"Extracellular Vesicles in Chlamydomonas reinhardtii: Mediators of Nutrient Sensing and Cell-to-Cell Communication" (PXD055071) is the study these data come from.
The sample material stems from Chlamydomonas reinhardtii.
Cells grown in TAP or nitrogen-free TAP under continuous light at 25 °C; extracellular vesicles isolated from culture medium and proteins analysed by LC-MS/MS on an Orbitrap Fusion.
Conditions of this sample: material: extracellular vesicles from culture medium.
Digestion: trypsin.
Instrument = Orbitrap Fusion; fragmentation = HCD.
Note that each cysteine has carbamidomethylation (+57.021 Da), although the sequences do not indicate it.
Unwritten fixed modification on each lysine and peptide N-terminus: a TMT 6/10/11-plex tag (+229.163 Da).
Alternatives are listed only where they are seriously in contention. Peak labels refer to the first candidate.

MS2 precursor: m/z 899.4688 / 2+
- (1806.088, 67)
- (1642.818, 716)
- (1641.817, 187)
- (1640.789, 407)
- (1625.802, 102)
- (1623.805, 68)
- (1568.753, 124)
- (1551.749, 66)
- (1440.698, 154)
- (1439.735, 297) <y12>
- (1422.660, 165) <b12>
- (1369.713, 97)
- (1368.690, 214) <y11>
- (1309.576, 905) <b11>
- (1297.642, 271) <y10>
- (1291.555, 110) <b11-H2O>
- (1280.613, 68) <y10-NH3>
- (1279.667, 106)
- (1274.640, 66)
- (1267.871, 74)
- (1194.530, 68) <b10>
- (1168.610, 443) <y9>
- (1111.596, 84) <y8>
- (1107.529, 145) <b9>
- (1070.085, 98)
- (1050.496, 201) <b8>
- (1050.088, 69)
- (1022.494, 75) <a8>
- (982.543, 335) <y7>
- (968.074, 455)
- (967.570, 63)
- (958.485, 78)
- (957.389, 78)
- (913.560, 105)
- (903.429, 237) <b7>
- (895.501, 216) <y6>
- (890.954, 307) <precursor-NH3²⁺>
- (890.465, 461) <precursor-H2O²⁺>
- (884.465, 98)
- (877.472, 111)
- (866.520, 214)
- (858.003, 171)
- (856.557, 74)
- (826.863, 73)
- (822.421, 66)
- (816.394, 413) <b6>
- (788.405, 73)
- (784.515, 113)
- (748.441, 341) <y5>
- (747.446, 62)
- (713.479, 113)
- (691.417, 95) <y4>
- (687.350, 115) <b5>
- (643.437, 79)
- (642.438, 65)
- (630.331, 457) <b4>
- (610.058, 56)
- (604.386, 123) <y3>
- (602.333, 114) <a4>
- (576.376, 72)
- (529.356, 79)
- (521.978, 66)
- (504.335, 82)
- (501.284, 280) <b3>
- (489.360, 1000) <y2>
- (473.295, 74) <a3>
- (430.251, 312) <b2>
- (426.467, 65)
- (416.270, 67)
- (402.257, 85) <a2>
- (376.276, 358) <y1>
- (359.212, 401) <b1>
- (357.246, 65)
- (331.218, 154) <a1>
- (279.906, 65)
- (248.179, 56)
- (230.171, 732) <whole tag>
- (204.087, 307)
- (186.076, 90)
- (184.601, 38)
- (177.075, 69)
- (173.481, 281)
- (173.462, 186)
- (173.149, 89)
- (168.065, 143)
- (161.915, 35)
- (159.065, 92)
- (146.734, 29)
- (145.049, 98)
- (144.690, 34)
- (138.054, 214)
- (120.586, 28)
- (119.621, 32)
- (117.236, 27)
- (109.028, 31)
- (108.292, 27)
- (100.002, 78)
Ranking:
1. EAAEGESFGSDLK | 0.99
Chemical formula: C72[13C]8H126N16[15N]2O28; Calculated mass: 1796.9198 Da; Mass error: +1.8 ppm; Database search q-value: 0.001; Protein match: Fungal lipase-type domain-containing protein (CHLRE_09g390615v5, A0A2K3DE56); Position in protein: 26-38; Organism: Chlamydomonas reinhardtii; Measured neutral mass: 1796.923 Da; Residues the ladder does not order: none